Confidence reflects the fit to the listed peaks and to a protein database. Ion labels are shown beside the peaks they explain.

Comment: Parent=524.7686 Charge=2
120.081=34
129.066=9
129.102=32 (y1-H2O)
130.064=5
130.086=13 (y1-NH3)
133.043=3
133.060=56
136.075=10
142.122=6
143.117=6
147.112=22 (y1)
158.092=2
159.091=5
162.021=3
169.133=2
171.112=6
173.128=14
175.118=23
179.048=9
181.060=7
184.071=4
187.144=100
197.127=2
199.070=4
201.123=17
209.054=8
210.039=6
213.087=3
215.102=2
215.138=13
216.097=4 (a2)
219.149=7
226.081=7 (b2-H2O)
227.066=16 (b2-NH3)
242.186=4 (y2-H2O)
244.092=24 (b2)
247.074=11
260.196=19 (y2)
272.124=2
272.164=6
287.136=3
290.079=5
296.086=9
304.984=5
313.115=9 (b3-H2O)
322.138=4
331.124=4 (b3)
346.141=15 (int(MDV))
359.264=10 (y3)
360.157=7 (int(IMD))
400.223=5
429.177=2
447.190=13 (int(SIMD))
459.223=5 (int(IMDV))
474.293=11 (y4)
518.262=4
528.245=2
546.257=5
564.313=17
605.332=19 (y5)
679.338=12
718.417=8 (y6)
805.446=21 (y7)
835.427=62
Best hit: DQSIMDVLK [99%]
Chemical formula: C44H77N11O16S | Monoisotopic mass: 1047.5270 Da | Bond coverage: 7 of 8 | Protein match: E3 ubiquitin-protein ligase UBR3 (Ubr3, Q5U430) | Measured neutral mass: 1047.523 Da | Order not fixed by the main ion series: D1-Q2

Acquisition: The sample derives from Mus musculus. The sample: material: male germ cells; fraction: fraction 2. The peptides result from digestion with trypsin. Spectra from Q Exactive HF, fragmentation method HCD.